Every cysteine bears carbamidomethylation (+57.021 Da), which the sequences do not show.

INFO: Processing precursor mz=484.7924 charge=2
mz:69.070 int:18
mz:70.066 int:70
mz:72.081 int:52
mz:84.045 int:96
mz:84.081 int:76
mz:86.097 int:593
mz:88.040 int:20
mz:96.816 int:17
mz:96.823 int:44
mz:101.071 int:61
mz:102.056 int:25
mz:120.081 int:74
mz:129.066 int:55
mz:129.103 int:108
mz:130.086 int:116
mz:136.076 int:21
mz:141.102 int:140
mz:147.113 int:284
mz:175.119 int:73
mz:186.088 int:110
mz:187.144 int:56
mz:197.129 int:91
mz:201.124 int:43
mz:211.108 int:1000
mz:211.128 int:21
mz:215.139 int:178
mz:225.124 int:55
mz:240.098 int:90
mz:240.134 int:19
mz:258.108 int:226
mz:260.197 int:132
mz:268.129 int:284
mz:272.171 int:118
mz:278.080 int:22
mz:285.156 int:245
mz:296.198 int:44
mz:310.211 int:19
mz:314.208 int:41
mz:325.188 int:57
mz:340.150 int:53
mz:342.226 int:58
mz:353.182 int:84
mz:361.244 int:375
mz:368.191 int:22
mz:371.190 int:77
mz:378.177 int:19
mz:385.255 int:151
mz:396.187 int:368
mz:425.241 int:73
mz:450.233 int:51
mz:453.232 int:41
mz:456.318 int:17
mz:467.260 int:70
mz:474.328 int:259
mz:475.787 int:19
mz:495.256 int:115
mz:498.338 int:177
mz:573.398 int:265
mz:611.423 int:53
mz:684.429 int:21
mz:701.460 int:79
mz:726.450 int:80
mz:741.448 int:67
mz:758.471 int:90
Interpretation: ELDLIIPR
Est. probability: 0.99
Runners-up: none close
Mods: none | Molecular formula: C44H77N11O13 | Calculated monoisotopic mass: 967.5702 Da | Precursor mass error: +0.0 ppm | Intensity explained: 24% | Backbone bonds with an ion: 6 of 7 | From protein: Arabinose 5-phosphate isomerase GutQ (gutQ, Q8X4S5) | Protein positions: 104-111 | Taxon: Escherichia coli
Peaks accounted for: 175.119 [y(1)+], 272.171 [y(2)+], 385.255 [y(3)+], 498.338 [y(4)+], 611.423 [y(5)+], 726.450 [y(6)+], 225.124 [b(2)-H2O+], 340.150 [b(3)-H2O+], 453.232 [b(4)-H2O+], 102.056 [a(1)+], 215.139 [a(2)+], 475.787 [prec-H2O++], 70.066 [P immonium], 84.045 [E-H2O immonium], 86.097 [L/I immonium], 88.040 [D immonium]

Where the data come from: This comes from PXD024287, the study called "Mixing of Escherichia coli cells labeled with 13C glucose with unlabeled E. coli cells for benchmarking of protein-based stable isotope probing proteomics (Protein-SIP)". Organism(s): Escherichia coli. Conditions of this sample: strain: K-12; material: cell pellet; medium: M9 minimal medium with glucose. Protease: trypsin. MS/MS on Q Exactive Plus, fragmentation by HCD.